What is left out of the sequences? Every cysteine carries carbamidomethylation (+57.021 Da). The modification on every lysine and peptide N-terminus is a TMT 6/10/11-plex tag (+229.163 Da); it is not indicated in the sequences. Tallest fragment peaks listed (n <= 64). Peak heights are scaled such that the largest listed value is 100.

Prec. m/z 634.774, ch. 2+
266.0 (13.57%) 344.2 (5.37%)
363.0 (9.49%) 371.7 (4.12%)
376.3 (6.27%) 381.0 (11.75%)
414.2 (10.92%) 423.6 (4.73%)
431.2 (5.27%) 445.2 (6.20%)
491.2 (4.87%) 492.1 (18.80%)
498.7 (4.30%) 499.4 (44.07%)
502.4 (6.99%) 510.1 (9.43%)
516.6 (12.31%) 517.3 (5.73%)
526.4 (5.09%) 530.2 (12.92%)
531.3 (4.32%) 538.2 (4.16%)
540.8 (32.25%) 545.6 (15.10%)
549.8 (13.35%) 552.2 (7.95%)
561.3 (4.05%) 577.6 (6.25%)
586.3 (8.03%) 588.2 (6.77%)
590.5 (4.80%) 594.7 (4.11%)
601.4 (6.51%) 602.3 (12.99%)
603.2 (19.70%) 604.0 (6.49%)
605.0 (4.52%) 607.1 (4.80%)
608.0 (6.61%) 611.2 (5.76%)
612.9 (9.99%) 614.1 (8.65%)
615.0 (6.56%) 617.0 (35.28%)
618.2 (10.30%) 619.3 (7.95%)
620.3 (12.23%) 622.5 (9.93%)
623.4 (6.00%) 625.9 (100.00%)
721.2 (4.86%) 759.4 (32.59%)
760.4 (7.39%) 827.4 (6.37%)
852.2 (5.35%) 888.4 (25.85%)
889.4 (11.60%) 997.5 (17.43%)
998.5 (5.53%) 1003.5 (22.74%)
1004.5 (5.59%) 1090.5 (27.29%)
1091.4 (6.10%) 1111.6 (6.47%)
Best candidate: NWTQEDSC (99%)
Calculated mass: 1267.5342 Da
Explained intensity: 45%
Bonds covered: 6 of 7
Taxon: Mus musculus
Neutral mass: 1267.533 Da
Order taken from the database: T3-Q4
Ion assignments: 266.0 is y_2; 344.2 is b_1; 363.0 is y_3-18; 381.0 is y_3; 492.1 is y_4-18; 510.1 is y_4; 530.2 is b_2; 531.3 is b_2 M+1; 603.2 is a_3; 625.9 is parent-18^2; 721.2 is y_6-18; 759.4 is b_4; 760.4 is b_4 M+1; 888.4 is b_5; 889.4 is b_5 M+1; 1003.5 is b_6; 1004.5 is b_6 M+1; 1090.5 is b_7; 1091.4 is b_7 M+1

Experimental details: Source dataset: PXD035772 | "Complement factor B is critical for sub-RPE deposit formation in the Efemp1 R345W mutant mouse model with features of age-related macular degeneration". Derived from Mus musculus. The study tests whether alternative complement pathway factor B (Cfb) is needed for sub-RPE deposit formation in Efemp1 R345W knock-in mice, a model with features of age-related macular degeneration. Eye proteomes from aged mice of different genotypes were compared by TMT11 multiplexed quantitative proteomics. All runs are fractions of one pooled labelled sample. For digestion, trypsin was used. Acquired on Orbitrap Fusion Lumos with CID. Fragment m/z values are accurate only to about 0.5.